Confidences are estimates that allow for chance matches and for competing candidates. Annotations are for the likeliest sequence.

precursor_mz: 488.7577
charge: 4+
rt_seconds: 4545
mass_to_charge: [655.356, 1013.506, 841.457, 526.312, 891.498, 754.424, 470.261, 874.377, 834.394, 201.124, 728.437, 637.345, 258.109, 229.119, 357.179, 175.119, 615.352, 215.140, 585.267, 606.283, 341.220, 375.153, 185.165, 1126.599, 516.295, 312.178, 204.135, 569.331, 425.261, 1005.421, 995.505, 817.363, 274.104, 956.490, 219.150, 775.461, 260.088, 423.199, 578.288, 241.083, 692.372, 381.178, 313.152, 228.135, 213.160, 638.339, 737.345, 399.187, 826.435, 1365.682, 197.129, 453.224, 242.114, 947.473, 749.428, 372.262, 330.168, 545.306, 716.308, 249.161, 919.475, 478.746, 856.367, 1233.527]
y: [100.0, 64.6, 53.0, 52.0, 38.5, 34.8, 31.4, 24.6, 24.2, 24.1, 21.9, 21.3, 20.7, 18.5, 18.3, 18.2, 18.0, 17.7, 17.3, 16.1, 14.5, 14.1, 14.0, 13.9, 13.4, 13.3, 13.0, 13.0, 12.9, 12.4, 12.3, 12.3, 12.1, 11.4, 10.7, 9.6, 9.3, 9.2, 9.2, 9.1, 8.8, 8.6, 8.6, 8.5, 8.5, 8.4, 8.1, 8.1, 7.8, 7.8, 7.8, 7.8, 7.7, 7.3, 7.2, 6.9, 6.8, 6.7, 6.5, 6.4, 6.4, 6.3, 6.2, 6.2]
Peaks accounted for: {"y1 +R": 175.12, "y2 +H": 312.18, "y3 +L": 425.26, "y4 +T": 526.31, "y5 +E": 655.36, "y6 +V": 754.42, "y7 +S": 841.46, "y8 +D": 956.49, "y8++": 478.75, "y9 +G": 1013.51, "y10 +L": 1126.60, "b2 +LV": 213.16, "b3 +Q": 341.22, "b4 +E": 470.26, "b5 +V": 569.33, "b7 +QE": 826.44, "y5-H2O": 637.35, "y9-H2O": 995.51, "y12-H2O": 1365.68, "a2": 185.17, "internal TL-H2O": 197.13, "internal EV-CO": 201.12, "internal TL": 215.14, "internal VQ": 228.14, "internal EV": 229.12, "internal QE": 258.11, "internal GDS": 260.09, "internal VET": 330.17, "internal VQE": 357.18}
Putative peptide: LVQEVQELGDSVETLHR - secure, 99%
Calculated mass: 1951.0011 Da | Precursor error: +0.3 ppm | Share of listed intensity explained: 61% | Bond coverage: 14 of 16 | Protein: Tektin (g.23911, A0A1B6GN08)

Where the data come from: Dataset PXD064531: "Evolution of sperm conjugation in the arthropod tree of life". Recorded for this sample: organism: Cuerna striata; material: spermatostyles (pooled from several males); extract: SDS-PAGE gel slice, in-gel tryptic digest; fraction: gel slice 3. The proteins were cleaved with trypsin. MS used: Orbitrap Fusion Lumos.